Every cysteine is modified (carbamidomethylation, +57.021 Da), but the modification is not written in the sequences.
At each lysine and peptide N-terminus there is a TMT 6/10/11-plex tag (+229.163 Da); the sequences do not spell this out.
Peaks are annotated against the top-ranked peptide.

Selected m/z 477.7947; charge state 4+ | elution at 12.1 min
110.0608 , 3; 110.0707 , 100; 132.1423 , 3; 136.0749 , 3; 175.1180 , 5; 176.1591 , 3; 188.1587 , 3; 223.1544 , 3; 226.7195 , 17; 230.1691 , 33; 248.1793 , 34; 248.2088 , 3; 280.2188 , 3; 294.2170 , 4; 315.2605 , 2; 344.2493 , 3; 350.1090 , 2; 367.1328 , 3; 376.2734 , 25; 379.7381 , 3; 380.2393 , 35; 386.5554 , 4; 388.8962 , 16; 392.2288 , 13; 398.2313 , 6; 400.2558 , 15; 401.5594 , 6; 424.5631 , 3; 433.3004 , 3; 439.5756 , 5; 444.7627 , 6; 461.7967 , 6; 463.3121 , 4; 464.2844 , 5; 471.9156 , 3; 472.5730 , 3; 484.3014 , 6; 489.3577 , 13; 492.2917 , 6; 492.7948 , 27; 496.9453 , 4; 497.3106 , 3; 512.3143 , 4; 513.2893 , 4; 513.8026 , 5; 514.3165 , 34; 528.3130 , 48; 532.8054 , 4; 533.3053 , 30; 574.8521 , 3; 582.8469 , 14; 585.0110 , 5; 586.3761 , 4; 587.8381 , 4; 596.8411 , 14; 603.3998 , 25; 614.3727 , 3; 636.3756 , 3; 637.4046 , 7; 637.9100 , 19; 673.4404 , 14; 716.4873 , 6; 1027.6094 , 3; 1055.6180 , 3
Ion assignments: 376.2734 y1 +K, 489.3577 y2 +L, 603.3998 y3 +N, 716.4873 y4 +I, 294.2170 b1^2 +K, 400.2558 b3^2 +PD, 464.2844 b4^2 +Q, 492.7948 b5^2 +G, 1055.6180 b6 +A, 528.3130 b6^2, 596.8411 b7^2 +H, 398.2313 b7^3, 586.3761 y3-NH3, 587.8381 b7-H2O^2, 110.0707 H immonium, 230.1691 intact tag
Possible sequences:
* KPDQGAHINLK (very high)
Calculated monoisotopic mass: 1907.1561 Da
Error: -3.4 ppm
Intensity explained: 47%
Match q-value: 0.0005
From protein: Small ubiquitin-related modifier 2 (SUMO2, Q9FLP6)
Position in protein: 10-20
Species: Arabidopsis thaliana
Precursor neutral mass: 1907.150 Da
Order not fixed by the main ion series: P2-D3

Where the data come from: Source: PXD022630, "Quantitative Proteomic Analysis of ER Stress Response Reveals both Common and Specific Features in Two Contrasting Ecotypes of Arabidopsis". Sample from Arabidopsis thaliana. Recorded for this sample: material: whole seedlings. Proteolytic enzyme: trypsin. Spectra were acquired by HCD fragmentation; the instrument was Q Exactive.